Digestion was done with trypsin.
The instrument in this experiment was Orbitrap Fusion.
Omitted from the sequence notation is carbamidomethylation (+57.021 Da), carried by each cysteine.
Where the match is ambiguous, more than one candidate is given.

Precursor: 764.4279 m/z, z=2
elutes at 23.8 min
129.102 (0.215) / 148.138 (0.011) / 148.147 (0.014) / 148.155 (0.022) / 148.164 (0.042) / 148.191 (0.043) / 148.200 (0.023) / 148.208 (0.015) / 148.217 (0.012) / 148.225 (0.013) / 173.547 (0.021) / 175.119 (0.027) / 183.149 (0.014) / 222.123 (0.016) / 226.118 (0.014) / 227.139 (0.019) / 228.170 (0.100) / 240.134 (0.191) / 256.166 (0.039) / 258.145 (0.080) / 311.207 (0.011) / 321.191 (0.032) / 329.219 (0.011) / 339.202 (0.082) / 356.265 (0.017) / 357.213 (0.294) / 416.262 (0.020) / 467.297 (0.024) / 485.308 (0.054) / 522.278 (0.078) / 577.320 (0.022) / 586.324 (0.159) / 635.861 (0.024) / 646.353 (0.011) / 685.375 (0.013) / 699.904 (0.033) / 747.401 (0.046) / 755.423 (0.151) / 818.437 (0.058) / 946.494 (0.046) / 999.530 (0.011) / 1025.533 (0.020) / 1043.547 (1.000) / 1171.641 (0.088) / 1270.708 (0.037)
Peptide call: EKVKPQATTEQLR
Match confidence: very high
Modified residues: none
Elemental formula: C65H114N20O22
Calculated mass: 1526.8417 Da
Precursor neutral mass: 1526.841 Da
Order not shown by the fragments: T9-E10, Q11-L12
Peak identities: 175.12 (y1); 416.26 (y3); 646.35 (y5); 747.40 (y6); 818.44 (y7); 946.49 (y8); 1043.55 (y9); 522.28 (y9(2+)); 1171.64 (y10); 586.32 (y10(2+)); 1270.71 (y11); 635.86 (y11(2+)); 699.90 (y12(2+)); 258.15 (b2); 357.21 (b3); 485.31 (b4); 1025.53 (y9-H2O); 577.32 (y10-H2O(2+)); 240.13 (b2-H2O); 339.20 (b3-H2O); 467.30 (b4-H2O); 329.22 (a3); 755.42 (precursor-H2O(2+)); 226.12 (internal-PQ); 228.17 (internal-KV); 356.27 (internal-KVK)